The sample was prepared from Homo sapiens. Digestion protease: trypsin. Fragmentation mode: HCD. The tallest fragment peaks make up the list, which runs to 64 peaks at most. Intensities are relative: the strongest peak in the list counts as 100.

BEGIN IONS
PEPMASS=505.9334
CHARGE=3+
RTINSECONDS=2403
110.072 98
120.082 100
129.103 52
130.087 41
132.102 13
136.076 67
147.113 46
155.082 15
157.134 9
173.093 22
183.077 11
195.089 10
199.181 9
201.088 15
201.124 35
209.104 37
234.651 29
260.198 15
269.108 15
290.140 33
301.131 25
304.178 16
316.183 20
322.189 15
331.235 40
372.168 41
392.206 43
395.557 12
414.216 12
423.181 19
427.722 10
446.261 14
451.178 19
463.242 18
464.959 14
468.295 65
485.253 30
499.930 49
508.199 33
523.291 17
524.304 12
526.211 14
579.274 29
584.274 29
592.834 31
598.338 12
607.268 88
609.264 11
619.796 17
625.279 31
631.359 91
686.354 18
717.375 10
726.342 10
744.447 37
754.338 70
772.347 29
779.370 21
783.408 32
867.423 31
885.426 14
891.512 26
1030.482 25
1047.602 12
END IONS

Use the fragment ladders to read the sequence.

A neutral mass of 1514.778 Da follows from the precursor at m/z 505.9334 with charge 3+.

Take water plus a proton (19.018) as the start and read the y series from the C-terminus:
y1 147.113: +128.095 = K
y2 260.198: +113.085 = L/I
y3 331.235: +71.037 = A
y4 468.295: +137.060 = H
y5 631.359: +163.064 = Y
y6 744.447: +113.088 = L/I
y7 891.512: +147.065 = F
y ion 1047.602: +156.090 = a gap that fits R, or G + V (order open)
Whole peptide (MH+) minus the last y ion: 468.18 = a stretch that the mass alone does not identify

In the b series, reading runs from the N-terminus and begins at a proton (1.007):
b2 201.088: +200.081 = a gap that fits A + E (order open)
b ion 526.211: +325.123 = a stretch that the mass alone does not identify
b ion 625.279: +99.068 = V
b ion 772.347: +147.068 = F
b ion 885.426: +113.079 = L/I

The complement of y 1047.602 lies 268.10 from b 201.088: a gap that fits H + M (order open)
The complement of y 1047.602 lies 57.02 from b 526.211: G

Combined: {200.081}{268.10}GVFLYHALK. These steps give only the mass of each gap. Each L may be isoleucine.

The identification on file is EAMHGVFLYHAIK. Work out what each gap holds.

EA weighs 200.080, for the gap of 200.081.
MH weighs 268.099, for the gap of 268.10.
Calculated mass 1514.770 Da; observed 1514.778 Da.

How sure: 0.99
Assignments:
110.072 → immonium H
120.082 → immonium F
129.103 → y1-H2O
130.087 → y1-NH3
136.076 → immonium Y
147.113 → y1
173.093 → a2
183.077 → b2-H2O
195.089 → HG internal
201.088 → b2
209.104 → HA internal
234.651 → y4++
260.198 → y2
269.108 → MH internal
301.131 → YH internal
316.183 → y5++
322.189 → HAI internal
331.235 → y3
372.168 → YHA internal
395.557 → y10+++
414.216 → LYH internal
446.261 → y7++
451.178 → b4-H2O
468.295 → y4
485.253 → LYHA internal
499.930 → parent-H2O+++
508.199 → b5-H2O
523.291 → VFLY internal
524.304 → y9++
526.211 → b5
584.274 → b10-H2O++
592.834 → y10++
607.268 → b6-H2O
619.796 → b11-H2O++
625.279 → b6
631.359 → y5
744.447 → y6
754.338 → b7-H2O
772.347 → b7
867.423 → b8-H2O
885.426 → b8
891.512 → y7
1030.482 → b9-H2O
1047.602 → y9